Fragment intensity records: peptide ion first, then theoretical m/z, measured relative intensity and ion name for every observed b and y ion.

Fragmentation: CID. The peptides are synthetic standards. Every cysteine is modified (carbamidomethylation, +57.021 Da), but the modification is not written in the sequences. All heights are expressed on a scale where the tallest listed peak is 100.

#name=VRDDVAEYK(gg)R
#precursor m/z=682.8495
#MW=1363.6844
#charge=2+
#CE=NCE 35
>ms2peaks
- 256.177/10 b2
- 371.204/20 b3
- 417.257/6 y2
- 486.231/100 b4
- 497.751/1 y7 2+
- 580.320/53 y3
- 585.299/12 b5
- 595.794/5 b9 2+
- 633.315/9 y9 2+
- 656.336/17 b6
- 709.363/10 y4
- 780.400/30 y5
- 785.379/49 b7
- 879.468/100 y6
- 948.442/13 b8
- 994.495/26 y7
- 1109.522/28 y8
- 1190.580/19 b9
$$$$

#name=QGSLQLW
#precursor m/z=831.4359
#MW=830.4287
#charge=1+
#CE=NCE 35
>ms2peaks
- 386.203/14 b4
- 446.240/14 y3
- 514.262/26 b5
- 559.324/5 y4
- 627.346/100 b6
- 646.356/5 y5
$$$$

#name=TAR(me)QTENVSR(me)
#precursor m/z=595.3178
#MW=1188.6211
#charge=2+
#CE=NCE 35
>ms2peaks
- 189.135/29 y1
- 276.167/5 y2
- 343.209/9 b3
- 351.182/9 b6 2+
- 375.235/10 y3
- 408.204/11 b7 2+
- 457.738/25 b8 2+
- 471.267/6 b4
- 489.278/100 y4
- 501.254/73 b9 2+
- 509.275/13 y8 2+
- 544.794/27 y9 2+
- 572.315/59 b5
- 618.321/7 y5
- 701.358/48 b6
- 719.368/81 y6
- 815.401/25 b7
- 847.427/58 y7
- 914.469/22 b8
- 1001.501/47 b9
$$$$

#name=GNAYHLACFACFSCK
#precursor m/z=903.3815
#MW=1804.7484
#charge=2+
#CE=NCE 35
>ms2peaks
- 307.143/4 y2
- 394.175/14 y3
- 540.209/2 y8 2+
- 541.244/11 y4
- 543.231/22 b5
- 553.248/2 b10 2+
- 656.315/48 b6
- 701.275/80 y5
- 706.797/4 b12 2+
- 727.352/27 b7
- 750.313/4 b13 2+
- 772.312/23 y6
- 782.331/12 y12 2+
- 817.849/20 y13 2+
- 830.329/5 b14 2+
- 874.871/4 y14 2+
- 887.383/16 b8
- 919.380/16 y7
- 1034.451/12 b9
- 1079.411/51 y8
- 1105.488/21 b10
- 1150.448/100 y9
- 1263.532/57 y10
- 1265.519/22 b11
- 1400.591/26 y11
- 1412.587/11 b12
- 1499.620/7 b13
- 1563.654/2 y12
- 1659.650/12 b14
$$$$

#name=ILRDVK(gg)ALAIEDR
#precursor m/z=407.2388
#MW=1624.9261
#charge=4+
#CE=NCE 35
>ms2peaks
- 175.119/5 y1
- 210.098/3 y3 2+
- 227.175/3 b2
- 266.640/27 y4 2+
- 290.146/19 y2
- 299.190/2 b5 2+
- 302.158/5 y5 2+
- 341.882/9 b8 3+
- 358.701/2 y6 2+
- 365.561/32 b9 3+
- 383.277/2 b3
- 394.219/71 y7 2+
- 419.188/100 y3
- 420.259/22 b6 2+
- 446.270/6 b11 3+
- 455.777/9 b7 2+
- 467.260/9 y11 3+
- 484.612/2 b12 3+
- 498.303/9 b4
- 504.955/17 y12 3+
- 512.319/18 b8 2+
- 515.288/4 y8 2+
- 532.273/22 y4
- 547.838/97 b9 2+
- 597.372/5 b5
- 603.310/8 y5
- 604.380/20 b10 2+
$$$$

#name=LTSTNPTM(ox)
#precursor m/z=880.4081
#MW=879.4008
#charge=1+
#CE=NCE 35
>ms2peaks
- 267.101/6 y2
- 364.154/100 y3
- 478.197/17 y4
- 517.262/13 b5
- 579.244/8 y5
- 614.314/5 b6
- 666.276/19 y6
- 715.362/20 b7
- 767.324/2 y7
$$$$

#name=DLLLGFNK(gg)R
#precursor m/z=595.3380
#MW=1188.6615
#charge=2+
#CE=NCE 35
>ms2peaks
- 229.118/24 b2
- 339.688/1 y4 2+
- 342.202/49 b3
- 368.198/2 y5 2+
- 417.257/5 y2
- 424.741/16 y6 2+
- 455.286/17 b4
- 481.283/34 y7 2+
- 512.308/8 b5
- 531.300/17 y3
- 537.825/16 y8 2+
- 659.376/6 b6
- 678.368/20 y4
- 735.390/100 y5
- 848.474/40 y6
- 961.558/4 y7
- 1015.557/2 b8
$$$$

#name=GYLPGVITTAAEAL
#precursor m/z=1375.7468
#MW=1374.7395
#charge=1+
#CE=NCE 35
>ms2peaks
- 587.319/2 b6
- 676.351/5 y7
- 700.403/5 b7
- 789.435/6 y8
- 801.451/5 b8
- 902.498/10 b9
- 945.525/3 y10
- 973.535/28 b10
- 1042.578/57 y11
- 1044.572/29 b11
- 1155.662/34 y12
- 1173.615/65 b12
- 1244.652/100 b13
$$$$

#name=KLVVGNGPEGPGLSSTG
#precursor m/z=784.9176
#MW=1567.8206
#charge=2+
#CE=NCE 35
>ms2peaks
- 264.119/2 y3
- 341.255/31 b3
- 351.151/11 y4
- 440.323/44 b4
- 447.756/2 b9 2+
- 464.235/7 y5
- 497.345/9 b5
- 553.304/9 b12 2+
- 609.846/29 b13 2+
- 611.388/33 b6
- 618.309/58 y7
- 653.362/51 b14 2+
- 668.409/22 b7
- 675.331/100 y8
- 696.878/33 b15 2+
- 747.402/80 b16 2+
- 765.462/2 b8
- 894.504/93 b9
- 901.426/22 y10
- 951.526/87 b10
- 958.448/47 y11
- 1048.579/7 b11
- 1072.491/9 y12
- 1105.600/16 b12
- 1129.512/89 y13
- 1218.684/91 b13
- 1228.580/49 y14
- 1305.716/22 b14
- 1327.649/7 y15
- 1392.748/4 b15
$$$$